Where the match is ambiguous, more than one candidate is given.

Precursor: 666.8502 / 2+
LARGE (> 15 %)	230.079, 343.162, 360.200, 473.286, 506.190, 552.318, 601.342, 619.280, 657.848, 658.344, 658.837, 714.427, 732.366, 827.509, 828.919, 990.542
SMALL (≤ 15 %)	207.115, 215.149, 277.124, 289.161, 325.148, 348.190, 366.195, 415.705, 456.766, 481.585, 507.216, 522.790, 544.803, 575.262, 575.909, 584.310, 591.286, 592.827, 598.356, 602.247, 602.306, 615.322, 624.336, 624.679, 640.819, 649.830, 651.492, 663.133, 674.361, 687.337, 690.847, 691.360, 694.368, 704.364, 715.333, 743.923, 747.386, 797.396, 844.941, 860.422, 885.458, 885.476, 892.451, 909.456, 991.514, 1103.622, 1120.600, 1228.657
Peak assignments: 230.08 (b2), 277.12 (int IM[+31.9898]), 289.16 (y2), 325.15 (b3-H2O), 343.16 (b3), 360.20 (y3), 473.29 (y4), 506.19 (b4), 552.32 (y9++), 584.31 (y5-NH3), 591.29 (a5), 601.34 (y5), 602.25 (b5-NH3), 619.28 (b5), 657.85 (parent-H2O++), 658.34 (parent-NH3++), 704.36 (a6), 714.43 (y6), 715.33 (b6-NH3), 732.37 (b6), 827.51 (y7), 860.42 (b7), 990.54 (y8), 1103.62 (y9)
Proposed sequence: NDIM[+31.9898]LLQLANR
Probability correct: 0.90
Modifications: dioxidation on M4
Formula: C55H97N17O19S
Calculated mass: 1331.6867 Da
Mass error: -0.7 ppm
Explained intensity: 69%
Cleavages seen: 8 of 10
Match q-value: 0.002
Precursor neutral mass: 1331.686 Da
Residues whose order the peaks leave open: N1-D2, N10-R11

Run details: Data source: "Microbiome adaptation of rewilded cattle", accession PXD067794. The sample is from Bos taurus. Conditions of this sample: material: feces; setting: rewilded free-ranging herd, forest and coastal foraging; extract: microbial cell protein, in-gel tryptic digest. The peptides result from digestion with trypsin. Instrument = timsTOF Pro.